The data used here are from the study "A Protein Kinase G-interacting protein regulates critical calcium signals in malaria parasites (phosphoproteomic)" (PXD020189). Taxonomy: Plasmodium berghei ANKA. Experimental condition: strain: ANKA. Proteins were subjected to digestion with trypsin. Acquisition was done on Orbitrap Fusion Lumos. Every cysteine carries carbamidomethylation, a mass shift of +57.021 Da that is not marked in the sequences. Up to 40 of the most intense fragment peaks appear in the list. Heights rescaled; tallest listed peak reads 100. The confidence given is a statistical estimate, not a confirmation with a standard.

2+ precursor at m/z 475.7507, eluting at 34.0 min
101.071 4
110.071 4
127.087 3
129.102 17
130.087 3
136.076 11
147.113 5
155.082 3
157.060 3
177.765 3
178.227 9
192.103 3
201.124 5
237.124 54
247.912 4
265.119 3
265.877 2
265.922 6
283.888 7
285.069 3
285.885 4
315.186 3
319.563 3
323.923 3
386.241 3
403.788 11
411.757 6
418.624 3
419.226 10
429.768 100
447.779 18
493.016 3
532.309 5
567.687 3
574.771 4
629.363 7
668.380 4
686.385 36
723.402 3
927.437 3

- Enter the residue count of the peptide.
  Residues: 9.

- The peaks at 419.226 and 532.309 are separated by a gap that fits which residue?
  Gap 113.083: leucine or isoleucine (L/I), residue mass 113.084.

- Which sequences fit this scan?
  TYGPIGNTK
How sure: 0.99

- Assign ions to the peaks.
  129.102 y1-H2O | 130.087 y1-NH3 | 136.076 immonium Y | 147.113 y1 | 237.124 a2 | 265.119 b2 | 315.186 y6^2 | 419.226 y4 | 532.309 y5 | 629.363 y6 | 668.380 y7-H2O | 686.385 y7

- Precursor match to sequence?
  The m/z should be 475.7507 in theory, so the error is -0.1 ppm.

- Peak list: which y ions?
  y1, y4, y5, y6 and y7.

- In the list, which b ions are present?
  b2.

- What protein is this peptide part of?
  Dynein heavy chain, putative (PBANKA_0416100, A0A509AED0), residues 3406 to 3414.